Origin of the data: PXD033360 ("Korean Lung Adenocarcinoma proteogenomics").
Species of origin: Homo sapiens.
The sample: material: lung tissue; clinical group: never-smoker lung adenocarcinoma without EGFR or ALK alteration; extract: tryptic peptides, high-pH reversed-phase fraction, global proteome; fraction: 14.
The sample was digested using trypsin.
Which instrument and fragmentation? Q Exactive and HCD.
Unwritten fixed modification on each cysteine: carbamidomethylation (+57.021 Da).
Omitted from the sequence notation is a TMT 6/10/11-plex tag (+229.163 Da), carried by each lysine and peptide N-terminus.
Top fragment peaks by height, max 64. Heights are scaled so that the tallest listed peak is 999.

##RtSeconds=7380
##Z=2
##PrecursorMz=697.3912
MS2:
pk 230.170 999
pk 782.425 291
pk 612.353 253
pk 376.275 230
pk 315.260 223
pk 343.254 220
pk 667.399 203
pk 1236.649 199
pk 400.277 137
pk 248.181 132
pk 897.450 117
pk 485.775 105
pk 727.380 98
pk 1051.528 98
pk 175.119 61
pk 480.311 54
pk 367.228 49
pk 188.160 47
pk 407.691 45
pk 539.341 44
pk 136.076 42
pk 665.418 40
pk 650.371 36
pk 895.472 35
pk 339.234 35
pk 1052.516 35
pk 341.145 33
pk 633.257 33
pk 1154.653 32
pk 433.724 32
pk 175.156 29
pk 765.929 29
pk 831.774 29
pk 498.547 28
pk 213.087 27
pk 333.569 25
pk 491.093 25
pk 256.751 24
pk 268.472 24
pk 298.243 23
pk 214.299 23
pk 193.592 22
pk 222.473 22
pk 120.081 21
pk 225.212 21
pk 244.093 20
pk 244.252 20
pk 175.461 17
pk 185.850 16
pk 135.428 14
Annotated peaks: 376.275 y1 +K, 539.341 y2 +Y, 667.399 y3 +Q, 782.425 y4 +D, 897.450 y5 +N(+0.98), 1051.528 y7 +GP, 343.254 b1 +L, 400.277 b2 +G, 612.353 b4 +PN(+0.98), 727.380 b5 +D, 650.371 y3-NH3, 315.260 a1, 213.087 internal PN(+0.98), 244.093 internal DQ, 136.076 Y immonium, 230.170 cleaved tag
Putative peptide: LGPN(+0.98)DQYK (prob. 0.99)
Modifications: deamidation on N4 | Molecular formula: C57[13C]8H102N12[15N]2O19 | Monoisotopic mass: 1392.7655 Da | Backbone bonds with an ion: 7 of 7 | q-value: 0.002 | Protein: Cytochrome c oxidase subunit NDUFA4 (NDUFA4, O00483) | Position in protein: 56-63 | Observed mass: 1392.768 Da | Order not shown by the fragments: none